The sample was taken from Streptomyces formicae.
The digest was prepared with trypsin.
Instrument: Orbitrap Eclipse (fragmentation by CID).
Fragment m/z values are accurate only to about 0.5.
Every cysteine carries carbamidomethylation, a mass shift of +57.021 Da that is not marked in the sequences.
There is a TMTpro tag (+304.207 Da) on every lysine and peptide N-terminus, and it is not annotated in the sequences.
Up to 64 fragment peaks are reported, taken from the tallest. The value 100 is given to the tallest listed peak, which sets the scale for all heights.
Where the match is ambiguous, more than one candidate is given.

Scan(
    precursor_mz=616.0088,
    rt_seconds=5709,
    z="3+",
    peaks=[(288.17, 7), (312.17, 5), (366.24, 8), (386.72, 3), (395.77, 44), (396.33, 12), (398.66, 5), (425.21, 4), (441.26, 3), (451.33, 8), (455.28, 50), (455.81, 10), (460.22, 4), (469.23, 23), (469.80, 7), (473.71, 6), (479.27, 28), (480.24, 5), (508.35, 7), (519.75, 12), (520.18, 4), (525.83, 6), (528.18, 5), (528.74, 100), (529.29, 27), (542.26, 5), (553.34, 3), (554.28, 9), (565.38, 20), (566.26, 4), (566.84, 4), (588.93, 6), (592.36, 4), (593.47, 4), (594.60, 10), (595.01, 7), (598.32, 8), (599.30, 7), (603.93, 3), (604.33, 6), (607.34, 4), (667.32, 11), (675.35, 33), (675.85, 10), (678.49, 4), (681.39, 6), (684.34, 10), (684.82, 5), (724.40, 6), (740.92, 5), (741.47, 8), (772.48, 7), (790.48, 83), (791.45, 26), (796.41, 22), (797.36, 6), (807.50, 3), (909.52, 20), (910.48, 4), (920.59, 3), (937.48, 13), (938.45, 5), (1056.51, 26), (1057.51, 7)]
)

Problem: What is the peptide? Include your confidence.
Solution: TFQDLM(ox)PTILPHL
Match probability: 0.99
Alternative assignments: none

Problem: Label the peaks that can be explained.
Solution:
366.24,y3
395.77,y7++
455.28,b5++
469.23,y8++
479.27,y4
480.24,y4 iso1
519.75,b6-H2O++
525.83,y9++
528.74,b6++
553.34,b2
592.36,y5
675.35,b9-H2O++
681.39,b3
684.34,b9++
740.92,b10++
772.48,y7-H2O
790.48,y7
791.45,y7 iso1
796.41,b4
797.36,b4 iso1
909.52,b5
910.48,b5 iso1
937.48,y8
938.45,y8 iso1
1056.51,b6
1057.51,b6 iso1

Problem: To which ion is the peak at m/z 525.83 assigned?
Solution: The peak at m/z 525.83 is assigned to y9++, which represents the last 9 residues (LMPTILPHL), charge 2+.

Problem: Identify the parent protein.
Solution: Tellurium resistance protein TerD (KY5_1896c, A0A291Q650), residues 180 to 192.